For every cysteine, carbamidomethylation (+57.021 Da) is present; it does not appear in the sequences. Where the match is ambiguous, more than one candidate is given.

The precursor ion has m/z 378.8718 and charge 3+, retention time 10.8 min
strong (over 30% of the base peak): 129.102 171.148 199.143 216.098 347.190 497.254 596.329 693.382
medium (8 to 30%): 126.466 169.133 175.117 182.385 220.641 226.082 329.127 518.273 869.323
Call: VVNEPVGGAHR, 99%
Molecular formula: C48H79N17O15; Calculated monoisotopic mass: 1133.5942 Da; Precursor error: -0.5 ppm; Explained intensity: 62%; Bond coverage: 6 of 10; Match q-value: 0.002; Residues the ladder does not order: N3-E4, G7-H10
Interpreted peaks:
171.148 → a2
175.117 → y1
199.143 → b2
347.190 → y7^2+
497.254 → y5
518.273 → y10^2+
596.329 → y6
693.382 → y7

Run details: The digestion used trypsin. The measurements used Orbitrap Exploris 480 as the mass spectrometer and HCD for fragmentation.